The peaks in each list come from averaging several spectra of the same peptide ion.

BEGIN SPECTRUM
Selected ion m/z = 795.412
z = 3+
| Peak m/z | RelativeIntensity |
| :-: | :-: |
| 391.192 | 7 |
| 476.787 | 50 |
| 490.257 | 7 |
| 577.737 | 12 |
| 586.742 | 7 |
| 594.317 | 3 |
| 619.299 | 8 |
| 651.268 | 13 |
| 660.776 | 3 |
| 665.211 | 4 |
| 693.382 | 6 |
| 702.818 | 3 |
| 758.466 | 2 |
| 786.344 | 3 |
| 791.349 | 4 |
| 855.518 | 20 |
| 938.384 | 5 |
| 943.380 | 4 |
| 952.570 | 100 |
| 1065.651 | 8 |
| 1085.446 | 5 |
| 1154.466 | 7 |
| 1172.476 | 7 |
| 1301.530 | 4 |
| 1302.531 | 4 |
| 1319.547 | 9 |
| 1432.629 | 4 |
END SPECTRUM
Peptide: INYVEGDM[+15.9949]FSFIPPAQTVVLK [0.99]
Chemical formula: C111H170N24O32S
Theoretical neutral mass: 2383.2134 Da
Bond coverage: 11 of 20
Residues whose order the peaks leave open: I1-Y3, G6-D7, A15-K21
Ion assignments:
b3+ 391.192
y9++ 476.787
b4+ 490.257
int(PPAQTV) 594.317
b5+ 619.299
y7+ 758.466
b7+ 791.349
y8+ 855.518
b8+ 938.384
y9+ 952.570
y10+ 1065.651
b9+ 1085.446
b10-H2O+ 1154.466
b10+ 1172.476
b11-H2O+ 1301.530
b11-H2O+ isotope 1302.531
b11+ 1319.547
b12+ 1432.629

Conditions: Derived from Zea mays. Fragmentation type: CID.